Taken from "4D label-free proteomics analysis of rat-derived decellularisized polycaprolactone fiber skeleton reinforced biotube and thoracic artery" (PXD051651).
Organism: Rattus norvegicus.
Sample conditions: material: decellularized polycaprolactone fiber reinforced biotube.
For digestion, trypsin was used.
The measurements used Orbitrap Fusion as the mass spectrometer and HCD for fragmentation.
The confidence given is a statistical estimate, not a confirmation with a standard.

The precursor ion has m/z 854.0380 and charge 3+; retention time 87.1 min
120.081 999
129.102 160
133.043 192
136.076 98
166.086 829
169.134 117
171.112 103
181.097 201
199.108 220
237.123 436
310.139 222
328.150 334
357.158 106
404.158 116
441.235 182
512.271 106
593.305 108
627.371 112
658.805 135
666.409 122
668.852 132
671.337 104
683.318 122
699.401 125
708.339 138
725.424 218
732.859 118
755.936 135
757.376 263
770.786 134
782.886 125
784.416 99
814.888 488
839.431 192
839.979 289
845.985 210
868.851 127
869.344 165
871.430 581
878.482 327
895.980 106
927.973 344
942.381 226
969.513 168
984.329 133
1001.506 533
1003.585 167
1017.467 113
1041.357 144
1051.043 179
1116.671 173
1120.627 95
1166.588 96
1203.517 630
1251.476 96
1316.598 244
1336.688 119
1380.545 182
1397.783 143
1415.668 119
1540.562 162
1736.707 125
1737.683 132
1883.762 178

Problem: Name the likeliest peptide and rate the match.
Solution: DKC[Carbamidomethyl]PC[Carbamidomethyl]C[Carbamidomethyl]YGPLEC[Carbamidomethyl]PVFPTELAF
Certainty: confident, 99%

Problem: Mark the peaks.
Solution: 166.086 is y(1) | 237.123 is y(2) | 404.158 is b(3) | 984.329 is b(7) | 1041.357 is b(8) | 1251.476 is b(10) | 1380.545 is b(11) | 1540.562 is b(12) | 770.786 is b(12)^2+ | 1736.707 is b(14) | 868.851 is b(14)^2+ | 1883.762 is b(15) | 942.381 is b(15)^2+ | 310.139 is internal PTE-H2O | 328.150 is internal PTE | 357.158 is internal C[Carbamidomethyl]PV | 441.235 is internal PTEL | 512.271 is internal PTELA | 671.337 is internal PVFPTE | 120.081 is imm. F | 133.043 is imm. C(cam) | 136.076 is imm. Y